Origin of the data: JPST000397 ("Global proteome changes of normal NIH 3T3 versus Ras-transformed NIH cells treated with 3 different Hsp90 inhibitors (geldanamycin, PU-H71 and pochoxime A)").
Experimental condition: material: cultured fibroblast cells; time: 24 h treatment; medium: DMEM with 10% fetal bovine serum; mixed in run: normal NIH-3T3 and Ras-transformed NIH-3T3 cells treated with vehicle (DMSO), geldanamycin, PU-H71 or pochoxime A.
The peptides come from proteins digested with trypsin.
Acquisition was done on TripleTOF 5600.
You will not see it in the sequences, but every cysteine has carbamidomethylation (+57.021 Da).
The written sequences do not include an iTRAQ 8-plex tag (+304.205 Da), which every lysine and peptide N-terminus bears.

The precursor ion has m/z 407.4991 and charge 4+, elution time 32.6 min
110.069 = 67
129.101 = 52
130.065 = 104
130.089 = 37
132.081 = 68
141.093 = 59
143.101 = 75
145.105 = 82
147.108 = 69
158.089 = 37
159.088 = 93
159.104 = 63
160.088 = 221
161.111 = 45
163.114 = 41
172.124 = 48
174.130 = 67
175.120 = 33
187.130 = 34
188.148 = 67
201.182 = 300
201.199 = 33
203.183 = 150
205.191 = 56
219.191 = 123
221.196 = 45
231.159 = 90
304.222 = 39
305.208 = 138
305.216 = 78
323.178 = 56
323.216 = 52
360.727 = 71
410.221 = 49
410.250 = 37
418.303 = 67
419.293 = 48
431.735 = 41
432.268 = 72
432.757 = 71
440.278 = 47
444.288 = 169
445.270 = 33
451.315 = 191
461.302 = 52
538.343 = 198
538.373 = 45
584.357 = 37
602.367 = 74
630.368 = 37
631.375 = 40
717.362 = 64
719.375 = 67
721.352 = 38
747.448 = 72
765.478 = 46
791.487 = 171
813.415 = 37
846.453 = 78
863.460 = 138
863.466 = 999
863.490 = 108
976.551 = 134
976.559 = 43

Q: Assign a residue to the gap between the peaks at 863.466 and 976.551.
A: The gap is 113.085, which matches leucine or isoleucine (L/I), residue mass 113.084.

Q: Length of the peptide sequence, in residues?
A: 8 amino acid residues.

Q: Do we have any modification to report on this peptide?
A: No, none to report.

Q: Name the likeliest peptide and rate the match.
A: RWTDLLSK (99%)

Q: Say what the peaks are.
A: {"231.16": "b1++", "440.28": "y5++", "451.32": "y1", "538.34": "y2", "630.37": "b2-NH3", "846.45": "b4-NH3", "863.47": "b4", "976.55": "b5"}

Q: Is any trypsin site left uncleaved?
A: The sequence shows 1: after R1.

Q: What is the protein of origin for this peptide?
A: Microtubule-actin cross-linking factor 1, isoforms 6/7 (Macf1, Q69ZZ9), residues 1246 to 1253.

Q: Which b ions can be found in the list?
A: b1, b4 and b5.